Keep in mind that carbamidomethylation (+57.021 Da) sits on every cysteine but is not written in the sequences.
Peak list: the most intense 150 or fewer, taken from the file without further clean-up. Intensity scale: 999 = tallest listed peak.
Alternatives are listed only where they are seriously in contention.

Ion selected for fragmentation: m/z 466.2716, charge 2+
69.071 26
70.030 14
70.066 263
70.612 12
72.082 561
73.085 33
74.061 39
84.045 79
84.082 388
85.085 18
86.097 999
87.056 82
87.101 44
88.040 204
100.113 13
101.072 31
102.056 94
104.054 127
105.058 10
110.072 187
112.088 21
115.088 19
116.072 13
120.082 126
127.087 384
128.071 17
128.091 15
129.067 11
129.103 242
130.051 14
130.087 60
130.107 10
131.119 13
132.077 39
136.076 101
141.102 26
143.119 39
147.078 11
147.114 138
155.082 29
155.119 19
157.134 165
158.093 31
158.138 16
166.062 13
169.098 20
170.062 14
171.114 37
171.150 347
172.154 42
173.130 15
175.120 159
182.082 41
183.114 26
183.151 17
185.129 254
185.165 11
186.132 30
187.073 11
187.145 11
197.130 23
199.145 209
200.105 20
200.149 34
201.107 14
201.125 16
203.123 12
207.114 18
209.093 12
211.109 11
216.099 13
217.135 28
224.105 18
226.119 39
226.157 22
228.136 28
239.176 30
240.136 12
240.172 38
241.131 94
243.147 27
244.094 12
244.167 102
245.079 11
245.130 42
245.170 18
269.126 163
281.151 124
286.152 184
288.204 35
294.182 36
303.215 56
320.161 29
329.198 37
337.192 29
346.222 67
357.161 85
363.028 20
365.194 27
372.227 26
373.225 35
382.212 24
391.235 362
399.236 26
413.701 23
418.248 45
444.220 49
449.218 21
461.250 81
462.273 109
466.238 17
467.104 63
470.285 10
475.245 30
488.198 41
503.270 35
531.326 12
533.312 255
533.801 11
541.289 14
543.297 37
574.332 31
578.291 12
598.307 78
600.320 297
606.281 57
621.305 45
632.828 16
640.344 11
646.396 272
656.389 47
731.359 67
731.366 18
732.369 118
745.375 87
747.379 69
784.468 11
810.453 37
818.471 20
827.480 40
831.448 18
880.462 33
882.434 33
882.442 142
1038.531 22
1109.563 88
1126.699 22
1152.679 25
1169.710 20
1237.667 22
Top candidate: NK(carb)IAAPFK
Certainty: 90%
Next best: -
PTMs: carbamylation on K2 | Theoretical neutral mass: 930.5287 Da | Bonds covered: 6 of 7 | Source protein: Protein RecA (recA, A0AB37VF55) | Location: 250-257 | Taxon: Enterobacter cloacae | Residues whose order the peaks leave open: N1-K2
Annotated peaks:
| m/z | ion |
|---|---|
| 70.066 | imm(P) |
| 84.082 | imm(K-NH3) |
| 85.085 | imm(K-NH3) isotope |
| 86.097 | imm(L/I) |
| 87.056 | a1 |
| 87.101 | imm(L/I) isotope |
| 120.082 | imm(F) |
| 129.103 | y1-H2O |
| 130.087 | y1-NH3 |
| 130.107 | y1-H2O isotope |
| 147.114 | y1 |
| 240.136 | internal-AAP |
| 269.126 | b2-NH3 |
| 286.152 | b2 |
| 294.182 | y2 |
| 373.225 | y3-H2O |
| 382.212 | b3-NH3 |
| 391.235 | y3 |
| 399.236 | b3 |
| 462.273 | y4 |
| 533.312 | y5 |
| 646.396 | y6 |

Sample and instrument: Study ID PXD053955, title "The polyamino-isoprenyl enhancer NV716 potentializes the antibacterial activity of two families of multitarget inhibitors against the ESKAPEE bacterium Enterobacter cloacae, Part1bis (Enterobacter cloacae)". The origin of the sample is Enterobacter cloacae. Sample conditions: strain: ATCC 23355; material: cell lysate; extract: streptavidin enrichment of click-labelled proteins. The digestion used trypsin. Acquisition instrument: Q Exactive Plus. Peaks come from MaxQuant's processed lists, in which most multiply charged fragments are given as 1+.